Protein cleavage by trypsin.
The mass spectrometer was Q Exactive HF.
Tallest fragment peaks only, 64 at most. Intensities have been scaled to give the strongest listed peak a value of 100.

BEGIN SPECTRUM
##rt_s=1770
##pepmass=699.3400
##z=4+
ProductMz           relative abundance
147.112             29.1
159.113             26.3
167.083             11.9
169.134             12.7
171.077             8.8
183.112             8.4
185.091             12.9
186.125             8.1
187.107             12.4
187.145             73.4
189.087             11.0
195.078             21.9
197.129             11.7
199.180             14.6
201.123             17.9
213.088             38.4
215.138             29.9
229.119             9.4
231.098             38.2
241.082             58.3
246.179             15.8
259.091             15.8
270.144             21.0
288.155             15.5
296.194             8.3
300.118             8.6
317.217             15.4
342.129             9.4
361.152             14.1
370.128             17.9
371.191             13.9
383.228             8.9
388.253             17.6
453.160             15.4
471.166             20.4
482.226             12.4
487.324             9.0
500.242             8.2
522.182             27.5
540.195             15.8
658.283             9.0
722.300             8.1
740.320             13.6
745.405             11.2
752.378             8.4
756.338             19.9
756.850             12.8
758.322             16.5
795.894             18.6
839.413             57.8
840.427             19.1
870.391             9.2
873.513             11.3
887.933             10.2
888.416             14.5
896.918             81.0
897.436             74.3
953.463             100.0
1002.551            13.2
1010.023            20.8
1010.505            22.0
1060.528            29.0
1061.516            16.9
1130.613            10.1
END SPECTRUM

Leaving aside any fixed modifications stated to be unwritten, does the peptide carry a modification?
No reportable modification.

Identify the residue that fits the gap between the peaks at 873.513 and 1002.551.
The residue mass of glutamate (E) is 129.043, which matches the gap of 129.038.

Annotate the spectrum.
147.112 -> y1; 159.113 -> y3(2+); 171.077 -> TS-H2O internal; 183.112 -> VT-H2O internal; 187.107 -> SV internal; 187.145 -> TI-CO internal; 189.087 -> TS internal; 197.129 -> TI-H2O internal; 201.123 -> VT internal; 215.138 -> TI internal; 229.119 -> LD internal; 231.098 -> a2; 241.082 -> b2-H2O; 246.179 -> y2; 259.091 -> b2; 270.144 -> TSV-H2O internal; 288.155 -> TSV internal; 317.217 -> y3; 370.128 -> b3-H2O; 371.191 -> EVAA internal; 388.253 -> y4; 471.166 -> b4-H2O; 487.324 -> y5; 745.405 -> y7; 752.378 -> y13(2+); 758.322 -> b7-H2O; 795.894 -> y14(2+); 839.413 -> y15(2+); 873.513 -> y8; 887.933 -> y16-H2O(2+); 888.416 -> y16-NH3(2+); 896.918 -> b16(2+); 953.463 -> y17(2+); 1002.551 -> y9; 1010.023 -> y18(2+); 1060.528 -> y19(2+)

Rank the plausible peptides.
1. EEETSVTILDSSEEDKEKEEVAAVK, 0.99

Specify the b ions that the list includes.
b2 and b16.

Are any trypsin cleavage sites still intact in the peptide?
It contains 2, located after K16 and K18.

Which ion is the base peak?
The ion at m/z 953.463 is y17(2+), corresponding to the last 17 residues (LDSSEEDKEKEEVAAVK), charge 2+.